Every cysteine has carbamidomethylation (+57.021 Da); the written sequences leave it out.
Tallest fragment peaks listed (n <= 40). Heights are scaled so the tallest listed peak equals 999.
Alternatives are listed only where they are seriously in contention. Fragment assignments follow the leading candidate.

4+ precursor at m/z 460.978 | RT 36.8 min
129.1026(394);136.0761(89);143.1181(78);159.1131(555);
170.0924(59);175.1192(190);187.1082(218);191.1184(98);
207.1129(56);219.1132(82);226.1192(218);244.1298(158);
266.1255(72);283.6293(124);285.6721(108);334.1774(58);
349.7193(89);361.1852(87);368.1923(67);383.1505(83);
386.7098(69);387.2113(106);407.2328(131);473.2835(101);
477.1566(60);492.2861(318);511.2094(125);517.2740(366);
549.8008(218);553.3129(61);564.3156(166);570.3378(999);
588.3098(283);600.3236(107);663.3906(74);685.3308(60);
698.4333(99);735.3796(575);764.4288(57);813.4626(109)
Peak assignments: 175.1192 = y1 | 473.2835 = y4 | 570.3378 = y5 | 285.6721 = y5^2 | 698.4333 = y6 | 349.7193 = y6^2 | 813.4626 = y7 | 407.2328 = y7^2 | 492.2861 = y9^2 | 549.8008 = y10^2 | 600.3236 = y11^2 | 383.1505 = b3 | 511.2094 = b4 | 553.3129 = y5-NH3
Peptide call: NMHQMTDGLDKPGQIR (0.99)
Mods: none | Chemical formula: C75H125N25O25S2 | Explained intensity: 39% | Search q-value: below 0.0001

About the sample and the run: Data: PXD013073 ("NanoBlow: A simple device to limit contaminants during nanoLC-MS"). The sample material stems from Mus musculus. The sample: material: brain tryptic digest; dose: 100 ng peptide injected. enzyme=trypsin. Instrument used: Q Exactive. Fragmentation used: HCD.